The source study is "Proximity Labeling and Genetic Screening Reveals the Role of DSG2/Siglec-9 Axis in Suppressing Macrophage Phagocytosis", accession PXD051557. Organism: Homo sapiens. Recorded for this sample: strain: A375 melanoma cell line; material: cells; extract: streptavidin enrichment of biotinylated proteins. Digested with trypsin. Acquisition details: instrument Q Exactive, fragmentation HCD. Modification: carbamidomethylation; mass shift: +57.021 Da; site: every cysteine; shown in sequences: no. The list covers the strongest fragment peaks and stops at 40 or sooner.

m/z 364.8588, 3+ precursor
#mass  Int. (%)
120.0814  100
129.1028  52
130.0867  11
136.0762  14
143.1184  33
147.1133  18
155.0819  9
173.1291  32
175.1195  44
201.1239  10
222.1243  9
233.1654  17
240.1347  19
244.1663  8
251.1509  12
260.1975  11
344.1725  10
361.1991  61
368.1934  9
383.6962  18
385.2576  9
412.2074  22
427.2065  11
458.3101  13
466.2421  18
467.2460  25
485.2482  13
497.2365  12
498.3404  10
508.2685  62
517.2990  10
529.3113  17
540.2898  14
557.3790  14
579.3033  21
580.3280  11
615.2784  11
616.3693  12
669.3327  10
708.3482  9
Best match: QKQEAFWR
Match probability: 0.99
Runners-up: nothing close
Modifications: none; Molecular formula: C50H73N15O13; Backbone bonds with an ion: 5 of 7; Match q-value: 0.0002; Measured neutral mass: 1091.555 Da
Labelled peaks:
mz,ion
120.0814,immonium F
175.1195,y(1)
240.1347,b(2)-NH3
344.1725,y(2)-NH3
361.1991,y(2)
368.1934,b(3)-NH3
497.2365,b(4)-NH3
508.2685,y(3)
579.3033,y(4)
708.3482,y(5)